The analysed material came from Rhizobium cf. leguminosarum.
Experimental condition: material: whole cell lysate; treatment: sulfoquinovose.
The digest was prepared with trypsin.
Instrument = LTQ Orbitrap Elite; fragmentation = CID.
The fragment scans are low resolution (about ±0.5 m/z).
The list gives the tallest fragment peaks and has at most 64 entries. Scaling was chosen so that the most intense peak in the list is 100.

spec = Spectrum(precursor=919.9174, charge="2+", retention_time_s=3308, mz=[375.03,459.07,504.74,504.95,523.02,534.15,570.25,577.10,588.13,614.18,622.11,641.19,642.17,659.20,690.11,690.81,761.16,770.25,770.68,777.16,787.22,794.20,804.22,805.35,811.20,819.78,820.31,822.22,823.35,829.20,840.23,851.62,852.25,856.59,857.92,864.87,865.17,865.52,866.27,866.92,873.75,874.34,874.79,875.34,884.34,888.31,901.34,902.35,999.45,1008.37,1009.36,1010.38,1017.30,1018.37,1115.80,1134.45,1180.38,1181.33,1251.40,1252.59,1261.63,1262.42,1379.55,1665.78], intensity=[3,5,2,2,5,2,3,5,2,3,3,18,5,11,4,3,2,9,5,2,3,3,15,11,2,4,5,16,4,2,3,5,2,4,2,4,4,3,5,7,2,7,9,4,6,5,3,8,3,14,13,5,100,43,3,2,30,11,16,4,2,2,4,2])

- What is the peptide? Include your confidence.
  SIVC[+57.0215]QAYPDDLSDAER
Estimated probability: 0.99

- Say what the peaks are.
  375.03  y3+
577.10  y5+
1017.30  y9+
1180.38  y10+
1251.40  y11+
1379.55  y12+
770.25  y13++
819.78  y14++
588.13  b5+
659.20  b6+
822.22  b7+
1262.42  b11+
787.22  y7-H2O+
570.25  b5-H2O+
641.19  b6-H2O+
804.22  b7-H2O+
901.34  b8-H2O+
794.20  a7+
823.35  b7+ iso1
1018.37  y9+ iso1
1181.33  y10+ iso1
1252.59  y11+ iso1

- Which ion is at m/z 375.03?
  The signal at m/z 375.03 corresponds to y3+, namely the last 3 residues (AER), charge 1+.

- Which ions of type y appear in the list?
  y3, y5, y9, y10, y11, y12, y13 and y14.

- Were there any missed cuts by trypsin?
  No site was missed.

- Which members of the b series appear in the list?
  b5, b6, b7 and b11.